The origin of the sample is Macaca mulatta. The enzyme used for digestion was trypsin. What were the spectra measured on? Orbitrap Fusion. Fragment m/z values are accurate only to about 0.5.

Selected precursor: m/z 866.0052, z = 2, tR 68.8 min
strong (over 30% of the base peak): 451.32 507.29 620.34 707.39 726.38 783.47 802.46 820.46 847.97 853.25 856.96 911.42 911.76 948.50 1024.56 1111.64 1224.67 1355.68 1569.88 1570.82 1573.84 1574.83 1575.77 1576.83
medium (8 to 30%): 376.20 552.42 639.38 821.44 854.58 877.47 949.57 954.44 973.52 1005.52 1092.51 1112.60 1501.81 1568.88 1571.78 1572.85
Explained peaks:
451.32,y1
552.42,y2
639.38,y3
726.38,y4
783.47,y5
854.58,y6
911.42,y7
1024.56,y8
1111.64,y9
1224.67,y10
1355.68,y11
376.20,b1
507.29,b2
620.34,b3
707.39,b4
820.46,b5
877.47,b6
948.50,b7
1005.52,b8
1092.51,b9
802.46,b5-18
856.96,p-18^2
821.44,b5+i
949.57,b7+i
1112.60,y9+i
First choice: [TMTpro]-AMLSLGAGSSTK[TMTpro] (prob. 0.99)
Elemental formula: C62[13C]14H133N15[15N]4O23S
Intensity explained: 62%
Bond coverage: 11 of 11
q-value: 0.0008
Order not fixed by the main ion series: none